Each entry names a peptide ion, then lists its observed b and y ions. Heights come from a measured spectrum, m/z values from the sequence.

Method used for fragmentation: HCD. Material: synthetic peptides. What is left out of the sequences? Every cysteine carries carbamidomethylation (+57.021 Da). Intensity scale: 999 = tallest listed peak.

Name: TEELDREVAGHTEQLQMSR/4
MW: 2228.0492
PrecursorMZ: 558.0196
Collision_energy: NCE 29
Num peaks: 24
175.119 10 y(1)+
231.098 250 b(2)+
262.151 30 y(2)+
360.140 40 b(3)+
393.191 100 y(3)+
496.745 10 y(8)++
521.250 130 y(4)+
522.254 30 b(9)++
547.942 30 y(14)+++
565.275 30 y(9)++
586.285 50 y(15)+++
619.294 60 b(11)++
623.979 170 y(16)+++
629.304 70 y(11)++
634.334 50 y(5)+
666.994 999 y(17)+++
669.818 10 b(12)++
710.008 340 y(18)+++
734.339 40 b(13)++
762.393 90 y(6)+
798.368 80 b(14)++
854.910 20 b(15)++
891.435 70 y(7)+
992.483 100 y(8)+

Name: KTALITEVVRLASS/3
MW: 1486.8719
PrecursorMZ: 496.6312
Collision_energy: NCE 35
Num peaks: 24
106.050 719 y(1)+
193.082 719 y(2)+
230.150 100 b(2)+
264.119 20 y(3)+
301.187 60 b(3)+
314.705 50 b(6)++
366.224 40 y(7)++
377.203 10 y(4)+
379.226 10 b(7)++
414.271 629 b(4)+
481.269 10 y(9)++
527.355 579 b(5)+
533.304 340 y(5)+
556.345 310 b(10)++
612.887 190 b(11)++
628.403 130 b(6)+
632.373 999 y(6)+
648.406 210 b(12)++
691.922 80 b(13)++
731.441 649 y(7)+
757.445 310 b(7)+
856.514 90 b(8)+
860.484 290 y(8)+
961.531 100 y(9)+

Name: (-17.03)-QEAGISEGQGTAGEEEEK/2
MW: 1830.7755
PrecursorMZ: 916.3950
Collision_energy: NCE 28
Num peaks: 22
147.113 100 y(1)+
276.155 100 y(2)+
312.119 290 b(3)+
369.140 919 b(4)+
405.198 90 y(3)+
482.225 649 b(5)+
534.241 210 y(4)+
569.257 300 b(6)+
663.283 80 y(5)+
675.786 80 y(13)++
698.299 50 b(7)+
720.305 480 y(6)+
755.321 40 b(8)+
791.342 360 y(7)+
796.358 60 y(16)++
892.389 160 y(8)+
940.401 80 b(10)+
949.411 779 y(9)+
1077.469 110 y(10)+
1134.491 919 y(11)+
1263.534 360 y(12)+
1350.566 999 y(13)+

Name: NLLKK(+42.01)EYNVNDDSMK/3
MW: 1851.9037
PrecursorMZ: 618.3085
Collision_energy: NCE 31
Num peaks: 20
147.113 230 y(1)+
228.134 340 b(2)+
278.153 90 y(2)+
341.218 180 b(3)+
365.185 230 y(3)+
480.212 260 y(4)+
572.822 40 b(9)++
595.239 250 y(5)+
639.419 80 b(5)+
709.282 999 y(6)+
756.854 320 y(12)++
768.461 290 b(6)+
808.351 529 y(7)+
813.396 420 y(13)++
922.393 360 y(8)+
931.525 100 b(7)+
1045.568 90 b(8)+
1085.457 200 y(9)+
1214.499 160 y(10)+
1384.605 120 y(11)+

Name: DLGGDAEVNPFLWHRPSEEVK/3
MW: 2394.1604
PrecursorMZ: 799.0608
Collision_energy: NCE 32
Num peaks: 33
147.113 139 y(1)+
229.118 755 b(2)+
246.181 186 y(2)+
286.140 197 b(3)+
343.161 209 b(4)+
375.224 46 y(3)+
458.188 81 b(5)+
491.259 35 y(8)++
504.266 35 y(4)+
529.225 197 b(6)+
584.299 105 y(9)++
658.268 46 b(7)+
688.351 349 y(6)+
714.375 58 y(11)++
757.336 23 b(8)+
762.902 999 y(12)++
819.923 755 y(13)++
844.452 302 y(7)+
869.457 488 y(14)++
871.379 23 b(9)+
933.979 360 y(15)++
969.497 441 y(16)++
981.511 430 y(8)+
1010.979 93 b(18)++
1027.010 209 y(17)++
1055.521 232 y(18)++
1084.032 941 y(19)++
1167.591 476 y(9)+
1280.675 186 y(10)+
1427.743 70 y(11)+
1524.796 372 y(12)+
1638.839 151 y(13)+
1737.907 35 y(14)+

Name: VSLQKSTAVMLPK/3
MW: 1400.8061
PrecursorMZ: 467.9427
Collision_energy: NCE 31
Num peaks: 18
147.113 150 y(1)+
187.108 170 b(2)+
244.166 999 y(2)+
357.250 130 y(3)+
487.789 130 y(9)++
488.290 220 y(4)+
551.818 50 y(10)++
587.359 100 y(5)+
608.360 90 y(11)++
643.377 60 b(6)+
651.876 380 y(12)++
658.396 80 y(6)+
759.443 70 y(7)+
815.462 90 b(8)+
846.475 250 y(8)+
914.531 10 b(9)+
974.570 180 y(9)+
1102.629 10 y(10)+

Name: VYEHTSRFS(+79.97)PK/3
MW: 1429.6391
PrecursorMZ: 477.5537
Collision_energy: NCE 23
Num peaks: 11
147.113 40 y(1)+
244.166 120 y(2)+
263.139 300 b(2)+
392.182 20 b(3)+
451.710 30 y(7)++
520.240 160 y(8)++
529.241 30 b(4)+
584.761 549 y(9)++
594.248 30 b(9)++
642.774 30 b(10)++
666.293 999 y(10)++

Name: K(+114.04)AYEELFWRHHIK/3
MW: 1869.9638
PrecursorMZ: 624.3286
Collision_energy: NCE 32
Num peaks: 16
147.113 290 y(1)+
260.197 200 y(2)+
314.182 110 b(2)+
397.256 150 y(3)+
477.246 90 b(3)+
534.315 60 y(4)+
568.827 60 y(8)++
633.349 110 y(9)++
669.336 40 b(9)++
697.870 160 y(10)++
737.865 100 b(10)++
779.402 999 y(11)++
806.394 210 b(11)++
814.920 739 y(12)++
848.415 90 b(6)+
1023.564 110 y(7)+

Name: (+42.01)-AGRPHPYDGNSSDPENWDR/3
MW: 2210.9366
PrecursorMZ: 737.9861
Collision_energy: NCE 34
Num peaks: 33
175.119 190 y(1)+
281.148 70 b(5)++
290.146 40 y(2)+
327.178 180 b(3)+
329.675 40 b(6)++
408.685 150 y(6)++
411.206 50 b(7)++
424.230 30 b(4)+
468.720 190 b(8)++
476.225 50 y(3)+
497.230 70 b(9)++
554.252 130 b(10)++
561.289 999 b(5)+
590.268 160 y(4)+
597.768 50 b(11)++
658.342 10 b(6)+
698.797 80 b(13)++
719.311 70 y(5)+
816.363 829 y(6)+
821.405 40 b(7)+
826.335 30 y(14)++
931.390 60 y(7)+
936.432 70 b(8)+
993.454 20 b(9)+
1018.422 70 y(8)+
1019.420 30 b(18)++
1105.454 50 y(9)+
1107.497 30 b(10)+
1219.497 20 y(10)+
1276.519 50 y(11)+
1391.546 40 y(12)+
1396.588 30 b(13)+
1554.609 10 y(13)+

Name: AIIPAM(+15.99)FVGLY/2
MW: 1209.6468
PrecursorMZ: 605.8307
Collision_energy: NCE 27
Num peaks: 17
182.081 999 y(1)+
185.128 370 b(2)+
295.165 110 y(2)+
298.213 190 b(3)+
352.187 80 y(3)+
395.265 10 b(4)+
451.255 30 y(4)+
466.302 10 b(5)+
598.324 50 y(5)+
613.338 50 b(6)+
745.359 20 y(6)+
760.406 50 b(7)+
859.475 100 b(8)+
913.449 330 y(8)+
916.496 470 b(9)+
1026.533 20 y(9)+
1029.580 210 b(10)+

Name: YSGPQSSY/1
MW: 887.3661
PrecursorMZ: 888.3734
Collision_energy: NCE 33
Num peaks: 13
182.081 120 y(1)+
251.103 90 b(2)+
269.113 110 y(2)+
308.124 120 b(3)+
356.145 40 y(3)+
405.177 110 b(4)+
484.204 90 y(4)+
533.235 320 b(5)+
581.257 999 y(5)+
620.267 340 b(6)+
638.278 450 y(6)+
707.299 140 b(7)+
725.310 100 y(7)+

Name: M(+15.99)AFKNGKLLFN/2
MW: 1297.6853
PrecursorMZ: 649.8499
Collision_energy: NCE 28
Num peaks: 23
133.061 440 y(1)+
219.080 470 b(2)+
280.129 999 y(2)+
366.148 519 b(3)+
393.213 140 y(3)+
397.205 80 b(7)++
453.747 210 b(8)++
494.243 90 b(4)+
510.289 490 b(9)++
540.814 280 y(9)++
576.332 60 y(10)++
583.823 939 b(10)++
608.286 130 b(5)+
634.392 40 y(5)+
665.308 100 b(6)+
691.414 190 y(6)+
793.403 220 b(7)+
805.457 310 y(7)+
906.487 270 b(8)+
933.552 320 y(8)+
1019.571 529 b(9)+
1080.620 190 y(9)+
1166.639 50 b(10)+